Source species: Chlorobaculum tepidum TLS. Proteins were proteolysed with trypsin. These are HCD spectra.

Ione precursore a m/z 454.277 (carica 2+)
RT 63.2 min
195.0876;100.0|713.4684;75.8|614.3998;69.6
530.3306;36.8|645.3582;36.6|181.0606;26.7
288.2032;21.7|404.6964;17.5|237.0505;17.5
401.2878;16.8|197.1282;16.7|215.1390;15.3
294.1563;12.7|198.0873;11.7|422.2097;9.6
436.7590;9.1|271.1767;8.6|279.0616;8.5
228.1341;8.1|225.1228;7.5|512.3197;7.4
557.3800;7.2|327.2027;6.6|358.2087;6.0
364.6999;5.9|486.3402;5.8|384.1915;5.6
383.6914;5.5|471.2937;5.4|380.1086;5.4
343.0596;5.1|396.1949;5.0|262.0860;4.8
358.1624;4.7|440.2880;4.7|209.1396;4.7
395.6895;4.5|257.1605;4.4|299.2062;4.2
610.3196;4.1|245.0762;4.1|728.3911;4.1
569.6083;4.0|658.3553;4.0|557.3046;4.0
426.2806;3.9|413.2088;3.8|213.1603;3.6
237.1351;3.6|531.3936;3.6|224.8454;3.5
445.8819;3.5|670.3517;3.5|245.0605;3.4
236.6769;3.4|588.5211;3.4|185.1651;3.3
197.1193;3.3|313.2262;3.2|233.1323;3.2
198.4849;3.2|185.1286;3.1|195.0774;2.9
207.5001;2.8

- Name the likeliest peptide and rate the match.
  GHVGAVIVR
Conf.: 98%
Also possible: n/a

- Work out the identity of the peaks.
  b_2 = 195.0876; VGA internal = 228.1341; y_2-NH3 = 257.1605; b_3 = 294.1563; VGAV internal = 327.2027; y_4 = 486.3402; y_5 = 557.3800; y_6 = 614.3998; y_7 = 713.4684